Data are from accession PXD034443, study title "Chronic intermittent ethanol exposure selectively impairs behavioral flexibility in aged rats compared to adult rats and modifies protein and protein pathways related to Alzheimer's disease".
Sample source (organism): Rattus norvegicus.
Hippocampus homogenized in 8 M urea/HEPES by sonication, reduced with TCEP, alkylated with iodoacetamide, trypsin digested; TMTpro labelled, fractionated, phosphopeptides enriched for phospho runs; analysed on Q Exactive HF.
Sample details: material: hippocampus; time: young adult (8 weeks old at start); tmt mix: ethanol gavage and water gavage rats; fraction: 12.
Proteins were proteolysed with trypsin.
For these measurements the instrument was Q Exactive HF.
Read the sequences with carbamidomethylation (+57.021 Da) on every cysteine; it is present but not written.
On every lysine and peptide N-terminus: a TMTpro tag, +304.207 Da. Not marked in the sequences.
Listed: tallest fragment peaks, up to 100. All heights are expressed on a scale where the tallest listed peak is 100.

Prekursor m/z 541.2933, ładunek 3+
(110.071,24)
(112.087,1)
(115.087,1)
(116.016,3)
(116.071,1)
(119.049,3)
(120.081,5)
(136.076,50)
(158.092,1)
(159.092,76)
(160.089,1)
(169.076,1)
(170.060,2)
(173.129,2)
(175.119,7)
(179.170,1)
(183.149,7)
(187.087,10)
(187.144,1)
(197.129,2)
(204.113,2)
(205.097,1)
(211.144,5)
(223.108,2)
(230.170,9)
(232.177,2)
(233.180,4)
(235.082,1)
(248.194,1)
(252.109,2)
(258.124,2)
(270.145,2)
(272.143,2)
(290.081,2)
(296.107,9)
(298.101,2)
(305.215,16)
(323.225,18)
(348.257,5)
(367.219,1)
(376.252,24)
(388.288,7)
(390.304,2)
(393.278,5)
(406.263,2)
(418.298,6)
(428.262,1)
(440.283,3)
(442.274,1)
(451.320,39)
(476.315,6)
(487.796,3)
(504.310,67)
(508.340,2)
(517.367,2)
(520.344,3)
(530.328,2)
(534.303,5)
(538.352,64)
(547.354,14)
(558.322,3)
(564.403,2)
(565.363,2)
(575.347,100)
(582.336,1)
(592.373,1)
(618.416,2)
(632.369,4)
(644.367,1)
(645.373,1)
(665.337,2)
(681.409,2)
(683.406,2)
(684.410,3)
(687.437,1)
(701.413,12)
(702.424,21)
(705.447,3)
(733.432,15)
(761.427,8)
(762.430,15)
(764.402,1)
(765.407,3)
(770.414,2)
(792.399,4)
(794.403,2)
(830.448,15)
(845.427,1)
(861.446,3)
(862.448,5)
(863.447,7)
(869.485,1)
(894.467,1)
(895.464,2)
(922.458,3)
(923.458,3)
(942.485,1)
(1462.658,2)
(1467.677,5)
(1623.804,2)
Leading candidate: AQAWCYSK
Conf.: very strong, 99%
PTMs: only the fixed ones; Chemical formula: C61[13C]14H114N14[15N]4O19S; Mass error: +0.1 ppm; Backbone bonds with an ion: 7 of 7; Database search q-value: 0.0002; Residues the ladder does not order: none
Assigned peaks:
- immonium Y, 136.076
- immonium W, 159.092
- int. AW, 258.124
- intact tag, 305.215
- a1, 348.257
- b1, 376.252
- y1, 451.320
- a2, 476.315
- b2, 504.310
- y2-H2O, 520.344
- y2, 538.352
- a3, 547.354
- b3-NH3, 558.322
- b3, 575.347
- y3-H2O, 683.406
- y3, 701.413
- a4, 733.432
- b4, 761.427
- y4, 861.446